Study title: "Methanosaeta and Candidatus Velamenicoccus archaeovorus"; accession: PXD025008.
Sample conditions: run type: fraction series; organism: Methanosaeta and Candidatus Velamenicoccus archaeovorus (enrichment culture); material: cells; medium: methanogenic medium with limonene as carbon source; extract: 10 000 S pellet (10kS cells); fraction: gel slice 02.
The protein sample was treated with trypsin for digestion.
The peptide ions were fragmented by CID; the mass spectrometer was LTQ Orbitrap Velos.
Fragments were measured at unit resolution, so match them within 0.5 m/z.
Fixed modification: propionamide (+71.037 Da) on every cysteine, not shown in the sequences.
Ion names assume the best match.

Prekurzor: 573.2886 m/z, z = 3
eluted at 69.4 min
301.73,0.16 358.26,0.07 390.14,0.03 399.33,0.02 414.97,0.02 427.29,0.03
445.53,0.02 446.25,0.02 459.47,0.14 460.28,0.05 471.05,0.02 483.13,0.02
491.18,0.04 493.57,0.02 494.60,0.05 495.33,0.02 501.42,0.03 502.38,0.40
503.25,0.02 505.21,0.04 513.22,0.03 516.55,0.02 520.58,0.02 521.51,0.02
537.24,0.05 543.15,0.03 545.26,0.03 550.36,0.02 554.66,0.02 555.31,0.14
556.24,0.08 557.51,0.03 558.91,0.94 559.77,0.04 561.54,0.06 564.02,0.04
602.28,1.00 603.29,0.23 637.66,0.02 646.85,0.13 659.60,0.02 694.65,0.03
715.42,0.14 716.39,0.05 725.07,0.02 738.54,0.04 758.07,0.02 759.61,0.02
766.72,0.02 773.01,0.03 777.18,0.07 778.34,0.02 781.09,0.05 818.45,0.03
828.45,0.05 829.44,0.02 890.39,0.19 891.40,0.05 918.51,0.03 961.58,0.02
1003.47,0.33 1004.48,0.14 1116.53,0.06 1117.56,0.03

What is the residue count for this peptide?
It contains 15 residues.

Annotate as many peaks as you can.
{"390.14": "y3", "505.21": "y4", "602.28": "y5", "301.73": "y5++", "828.45": "y7", "890.39": "b8", "1003.47": "b9", "502.38": "b9++", "1116.53": "b10", "558.91": "b10++", "715.42": "y6 or b13++", "603.29": "y5 isotope", "829.44": "y7 isotope", "891.40": "b8 isotope", "1004.48": "b9 isotope", "1117.56": "b10 isotope"}

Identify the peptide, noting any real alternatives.
WGGEEFAIILPDTNR
Confidence: near certain

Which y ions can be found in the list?
y3, y4, y5 and y7.